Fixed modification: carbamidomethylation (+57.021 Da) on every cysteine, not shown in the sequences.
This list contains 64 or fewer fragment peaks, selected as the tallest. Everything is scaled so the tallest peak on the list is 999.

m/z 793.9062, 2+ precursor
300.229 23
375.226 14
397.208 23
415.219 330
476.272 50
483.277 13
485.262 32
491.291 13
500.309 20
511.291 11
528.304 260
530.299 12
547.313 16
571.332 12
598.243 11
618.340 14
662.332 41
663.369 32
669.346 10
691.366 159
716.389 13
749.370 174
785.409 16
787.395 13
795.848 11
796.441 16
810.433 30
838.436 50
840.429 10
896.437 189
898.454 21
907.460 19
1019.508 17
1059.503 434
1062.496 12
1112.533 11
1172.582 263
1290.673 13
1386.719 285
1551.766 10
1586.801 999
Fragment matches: {"375.226": "y3", "397.208": "b3-H2O", "415.219": "b3", "476.272": "y4", "500.309": "a4", "528.304": "b4", "547.313": "y5", "662.332": "y6", "663.369": "a5", "691.366": "b5", "749.370": "y7", "838.436": "b6", "896.437": "y8", "907.460": "b7-H2O", "1059.503": "y9", "1172.582": "y10", "1386.719": "y11", "1586.801": "p"}
Candidate: AEK[hydroxyisobutyryl]LYFSDATLDK
Confidence: very likely, 90%
Elemental formula: C72H111N15O25
Theoretical neutral mass: 1585.7876 Da
Error: +6.5 ppm
Matched intensity: 91%
Bond coverage: 9 of 12
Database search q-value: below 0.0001
Protein: Prolow-density lipoprotein receptor-related protein 1 (Lrp1, Q91ZX7)
Protein's organism: Mus musculus
Residues whose order the peaks leave open: A1-E2, L11-K13

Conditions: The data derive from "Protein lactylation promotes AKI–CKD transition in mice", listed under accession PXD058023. Sample: Mus musculus. Proteins were proteolysed with trypsin. The data come from timsTOF Pro. Note that fragments of known charge are reported as if singly charged.